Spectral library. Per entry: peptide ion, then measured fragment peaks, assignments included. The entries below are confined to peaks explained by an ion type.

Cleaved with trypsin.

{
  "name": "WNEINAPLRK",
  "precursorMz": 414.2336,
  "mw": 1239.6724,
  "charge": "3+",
  "data": [[271.178, 70, "y7(3+)"], [284.104, 447, "b2-NH3"], [286.190, 290, "y2-NH3"], [301.129, 83, "b2"], [303.215, 101, "y2"], [339.167, 58, "int. NEI-H2O"], [357.178, 91, "int. NEI"], [367.247, 146, "int. PLR"], [416.294, 225, "y3"], [430.171, 132, "b3"], [513.349, 1000, "y4"], [584.387, 261, "y5"], [681.403, 157, "y6-NH3"], [698.424, 407, "y6"]]
}
Certainty: 0.99

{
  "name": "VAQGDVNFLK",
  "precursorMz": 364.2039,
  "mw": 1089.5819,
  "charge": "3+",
  "data": [[120.083, 939, "immonium F"], [143.120, 443, "a2"], [171.113, 199, "b2"], [260.195, 758, "y2"], [272.126, 175, "int. GDV"], [339.170, 155, "b4-NH3"], [356.194, 197, "b4"], [372.152, 375, "int. AQGD"], [407.266, 354, "y3"], [453.205, 153, "b5-H2O"], [504.282, 1000, "y4-NH3"], [521.302, 513, "y4"]]
}
Certainty: 0.99